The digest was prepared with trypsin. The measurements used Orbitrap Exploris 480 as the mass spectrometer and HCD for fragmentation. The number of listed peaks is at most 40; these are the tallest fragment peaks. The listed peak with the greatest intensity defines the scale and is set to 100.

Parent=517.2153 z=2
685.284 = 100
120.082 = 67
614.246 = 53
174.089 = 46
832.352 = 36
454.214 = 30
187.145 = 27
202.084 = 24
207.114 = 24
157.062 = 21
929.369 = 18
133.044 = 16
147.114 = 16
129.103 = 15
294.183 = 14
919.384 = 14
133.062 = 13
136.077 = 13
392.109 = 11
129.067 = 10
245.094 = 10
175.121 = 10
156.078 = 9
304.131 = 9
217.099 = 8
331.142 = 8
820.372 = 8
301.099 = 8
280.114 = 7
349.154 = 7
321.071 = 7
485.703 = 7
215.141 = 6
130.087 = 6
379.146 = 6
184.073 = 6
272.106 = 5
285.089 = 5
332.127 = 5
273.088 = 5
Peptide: NSFAC[+57.0215]C[+57.0215]FK
Conf.: 99%
Runners-up: n/a
Theoretical neutral mass: 1032.4157 Da
Measured neutral mass: 1032.416 Da
Interpreted peaks: 685.284 (y5), 120.082 (imm. F), 614.246 (y4), 174.089 (a2), 832.352 (y6), 454.214 (y3), 202.084 (b2), 133.044 (imm. C(cam)), 147.114 (y1), 129.103 (y1-H2O), 294.183 (y2), 919.384 (y7), 392.109 (internal-AC[+57.0215]C[+57.0215]), 331.142 (b3-H2O), 349.154 (b3), 321.071 (internal-C[+57.0215]C[+57.0215]), 130.087 (y1-NH3), 379.146 (internal-FAC[+57.0215]), 184.073 (b2-H2O), 332.127 (b3-NH3)